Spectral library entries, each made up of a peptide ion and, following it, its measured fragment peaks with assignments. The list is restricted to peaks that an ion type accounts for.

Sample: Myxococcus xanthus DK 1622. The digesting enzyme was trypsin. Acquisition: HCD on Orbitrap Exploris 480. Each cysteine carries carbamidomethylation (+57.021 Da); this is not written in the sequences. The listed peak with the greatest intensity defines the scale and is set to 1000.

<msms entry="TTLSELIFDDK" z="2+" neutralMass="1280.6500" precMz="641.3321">
<m_z>262.139 298.177 312.156 330.166 377.166 385.205 443.250 491.212 524.233 581.808 637.320 750.402 879.449 966.478 1061.551 1079.561 1180.600</m_z>
<intensity>143 226 46 137 150 35 96 35 349 55 253 224 255 1000 48 653 68</intensity>
<ion>"y2" "b3-H2O" "int. LSE-H2O" "int. LSE" "y3" "b4-H2O" "int. LSEL" "int. IFDD" "y4" "y10-H2O(2+)" "y5" "y6" "y7" "y8" "y9-H2O" "y9" "y10"</ion>
</msms>
Posterior probability: 99%

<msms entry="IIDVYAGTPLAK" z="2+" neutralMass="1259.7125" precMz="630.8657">
<m_z>282.182 328.190 342.203 378.169 413.280 428.288 441.271 586.357 657.395 802.440 820.458 919.526 1016.544 1034.553 1147.647</m_z>
<intensity>63 90 774 80 126 571 98 270 423 57 793 215 89 1000 77</intensity>
<ion>"int. PLA" "int. IDV" "b3" "int. DVY" "a4" "y4" "b4" "y6" "y7" "y8-H2O" "y8" "y9" "y10-H2O" "y10" "y11"</ion>
</msms>
Posterior probability: 99%